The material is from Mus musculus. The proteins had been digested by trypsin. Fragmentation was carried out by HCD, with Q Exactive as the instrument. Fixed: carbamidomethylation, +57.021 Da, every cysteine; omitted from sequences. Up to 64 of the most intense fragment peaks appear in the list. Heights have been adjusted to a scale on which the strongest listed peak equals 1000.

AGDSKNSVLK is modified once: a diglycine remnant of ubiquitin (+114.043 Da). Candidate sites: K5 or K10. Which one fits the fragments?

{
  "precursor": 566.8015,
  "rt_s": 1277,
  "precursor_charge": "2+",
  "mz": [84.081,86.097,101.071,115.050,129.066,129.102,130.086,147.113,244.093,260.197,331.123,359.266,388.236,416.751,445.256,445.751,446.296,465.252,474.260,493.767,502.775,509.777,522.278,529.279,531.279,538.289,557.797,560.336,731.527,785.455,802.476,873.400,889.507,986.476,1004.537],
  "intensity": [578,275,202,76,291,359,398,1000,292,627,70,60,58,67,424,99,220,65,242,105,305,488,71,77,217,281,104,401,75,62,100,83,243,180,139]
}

Modification at K5 explains y(1) at 147.113, y(2) at 260.197 and y(4) at 446.296; modification at K10 does not. Modification site K5, peptide AGDSK[GG]NSVLK.

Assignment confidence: secure
Peak labels: 147.113 -> y(1); 260.197 -> y(2); 84.081 -> Imm-K-17; 445.256 -> y(7)(2+); 560.336 -> y(5); 130.086 -> y(1)-17; 129.102 -> y(1)-18; 502.775 -> y(8)(2+); 244.093 -> b(3); 129.066 -> b(2); 86.097 -> Imm-L/I; 889.507 -> y(7); 446.296 -> y(4); 531.279 -> y(9)(2+); 101.071 -> a(2); 986.476 -> b(9); 1004.537 -> y(8); 493.767 -> y(8)-18(2+); 557.797 -> parent-18(2+); 802.476 -> y(6); 873.400 -> b(8); 522.278 -> y(9)-18(2+); 331.123 -> b(4); 785.455 -> y(6)-17; 359.266 -> y(3)